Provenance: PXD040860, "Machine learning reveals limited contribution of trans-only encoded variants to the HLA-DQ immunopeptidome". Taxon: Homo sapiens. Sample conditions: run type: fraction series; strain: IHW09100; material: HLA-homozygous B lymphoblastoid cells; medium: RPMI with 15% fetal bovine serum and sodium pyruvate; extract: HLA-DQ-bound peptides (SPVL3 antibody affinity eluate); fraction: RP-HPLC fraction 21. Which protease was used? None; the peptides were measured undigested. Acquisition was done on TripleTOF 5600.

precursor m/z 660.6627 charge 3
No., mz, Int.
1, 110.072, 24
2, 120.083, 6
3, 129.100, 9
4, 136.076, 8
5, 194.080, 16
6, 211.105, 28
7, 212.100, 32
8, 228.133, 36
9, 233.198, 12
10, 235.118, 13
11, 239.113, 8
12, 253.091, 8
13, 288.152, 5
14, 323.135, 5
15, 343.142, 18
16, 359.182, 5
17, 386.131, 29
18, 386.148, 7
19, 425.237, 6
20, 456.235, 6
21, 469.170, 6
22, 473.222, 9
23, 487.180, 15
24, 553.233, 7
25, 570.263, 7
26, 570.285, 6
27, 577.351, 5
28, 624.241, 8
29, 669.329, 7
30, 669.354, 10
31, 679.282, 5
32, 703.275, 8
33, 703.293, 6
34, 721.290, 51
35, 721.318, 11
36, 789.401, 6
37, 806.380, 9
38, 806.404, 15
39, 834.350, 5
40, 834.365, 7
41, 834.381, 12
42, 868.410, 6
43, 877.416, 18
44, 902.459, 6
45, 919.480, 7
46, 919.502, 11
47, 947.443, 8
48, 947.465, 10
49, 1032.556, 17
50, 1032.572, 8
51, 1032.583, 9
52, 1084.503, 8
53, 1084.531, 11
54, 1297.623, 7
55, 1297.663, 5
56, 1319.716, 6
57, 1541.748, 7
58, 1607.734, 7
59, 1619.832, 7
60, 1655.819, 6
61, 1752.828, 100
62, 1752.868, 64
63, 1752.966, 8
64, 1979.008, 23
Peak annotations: 1752.868 -> y_15, 721.290 -> y_6, 228.133 -> b_2, 212.100 -> internal PN, 386.131 -> y_3, 211.105 -> b_2-NH3, 110.072 -> H immonium, 343.142 -> internal PNM, 487.180 -> y_4, 235.118 -> internal PH, 834.381 -> y_7, 1084.531 -> y_9, 947.465 -> y_8, 473.222 -> internal NMLN, 624.241 -> y_5, 253.091 -> internal HD, 239.113 -> internal HT, 703.275 -> y_6-H2O, 570.263 -> b_5, 1297.623 -> y_11, 1541.748 -> y_13, 553.233 -> b_5-NH3, 1655.819 -> y_14, 469.170 -> y_4-H2O, 456.235 -> internal PNML, 868.410 -> y_15-NH3(2+), 789.401 -> b_14-NH3(2+), 359.182 -> internal NML
ID: VQPNMLNVHLLPHTHDD (confidence 99%)
Molecular formula: C86H134N26O26S | Calculated monoisotopic mass: 1978.9683 Da | Error: -1.0 ppm | Matched intensity: 52% | From protein: Lysosomal alpha-mannosidase (MAN2B1, O00754)